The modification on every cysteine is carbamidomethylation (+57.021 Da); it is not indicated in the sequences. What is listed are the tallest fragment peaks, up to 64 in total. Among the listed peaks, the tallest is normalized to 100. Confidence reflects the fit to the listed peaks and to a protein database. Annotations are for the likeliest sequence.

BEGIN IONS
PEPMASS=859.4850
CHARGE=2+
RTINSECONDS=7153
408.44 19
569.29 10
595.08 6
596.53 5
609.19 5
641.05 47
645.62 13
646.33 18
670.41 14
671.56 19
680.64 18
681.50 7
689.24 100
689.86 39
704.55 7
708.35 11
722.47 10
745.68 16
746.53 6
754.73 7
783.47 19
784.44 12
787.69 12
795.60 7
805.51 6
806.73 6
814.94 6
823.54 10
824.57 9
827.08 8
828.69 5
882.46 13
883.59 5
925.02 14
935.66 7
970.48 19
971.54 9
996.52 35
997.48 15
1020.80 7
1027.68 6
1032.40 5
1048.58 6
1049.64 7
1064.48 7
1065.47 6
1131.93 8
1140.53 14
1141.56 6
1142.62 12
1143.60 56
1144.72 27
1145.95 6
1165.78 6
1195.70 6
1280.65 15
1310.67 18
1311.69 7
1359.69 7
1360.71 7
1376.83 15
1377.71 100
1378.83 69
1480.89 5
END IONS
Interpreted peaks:
m/z 408.44: y4
m/z 670.41: y6 +FD
m/z 783.47: y7 +L
m/z 882.46: y8 +V
m/z 996.52: y9 +N
m/z 1143.60: y10 +F
m/z 1280.65: y11 +H
m/z 641.05: y11^2
m/z 1377.71: y12 +P
m/z 689.24: y12^2
m/z 795.60: y14^2 +VL
m/z 722.47: b7
m/z 1048.58: b10 +NVL
m/z 1195.70: b11 +F
m/z 1310.67: b12 +D
m/z 1480.89: b14 +GL
m/z 1359.69: y12-18
m/z 1360.71: y12-17
m/z 784.44: y7+i
m/z 883.59: y8+i
m/z 997.48: y9+i
m/z 1144.72: y10+i
m/z 1311.69: b12+i
m/z 1378.83: y12+i
Top candidate: GAVLPHFNVLFDGLSK[Label:2H(4)] [99%]
Modified residues: a SILAC label on K16
Chemical formula: C81H120[2H]4N20O21
Precursor error: +3.1 ppm
Bonds covered: 11 of 15
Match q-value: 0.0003
Source protein: Protein VAC14 homolog (VAC14, Q08AM6)
Protein positions: 126-141
Observed mass: 1716.955 Da

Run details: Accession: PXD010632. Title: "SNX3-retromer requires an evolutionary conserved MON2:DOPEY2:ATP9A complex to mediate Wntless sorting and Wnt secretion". The sample under study is from Homo sapiens. Conditions of this sample: strain: RPE-1; material: cell lysate; extract: GFP nanotrap immunoprecipitation; silac channels: GFP (light), GFP-SNX3 (medium), GFP-SNX12 (heavy). Digestion of the proteins employed trypsin. Spectra were recorded on LTQ Orbitrap Velos using CID fragmentation. The fragment scans are low resolution (about ±0.5 m/z).